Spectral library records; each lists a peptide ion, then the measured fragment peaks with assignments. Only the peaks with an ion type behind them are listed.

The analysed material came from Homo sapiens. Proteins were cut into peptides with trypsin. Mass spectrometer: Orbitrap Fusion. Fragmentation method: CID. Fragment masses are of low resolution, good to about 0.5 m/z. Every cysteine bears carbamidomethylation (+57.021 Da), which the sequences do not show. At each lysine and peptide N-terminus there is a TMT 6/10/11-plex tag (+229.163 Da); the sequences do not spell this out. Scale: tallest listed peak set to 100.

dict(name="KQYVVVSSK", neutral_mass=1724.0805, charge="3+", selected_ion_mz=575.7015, peaks={376.35: (44, "y1"), 439.89: (38, "b3(2+)"), 489.55: (97, "b4(2+)"), 539.05: (100, "b5(2+)"), 550.29: (37, "y3"), 551.35: (12, "y3 isotope"), 588.56: (28, "b6(2+)"), 649.37: (28, "y4"), 715.35: (11, "b2")})
Estimated probability: 99%

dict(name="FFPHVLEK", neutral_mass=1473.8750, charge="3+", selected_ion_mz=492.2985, peaks={376.25: (9, "y1"), 379.92: (100, "b4(2+)"), 429.51: (69, "b5(2+)"), 485.77: (7, "b6(2+)"), 486.50: (9, "precursor-18(3+)"), 505.35: (22, "y2"), 506.39: (7, "y2 isotope"), 524.29: (5, "b2"), 550.70: (10, "b7(2+)"), 618.35: (46, "y3"), 619.36: (15, "y3 isotope"), 621.29: (6, "b3"), 622.34: (3, "b3 isotope"), 758.25: (8, "b4"), 759.26: (4, "b4 isotope")})
Estimated probability: 99%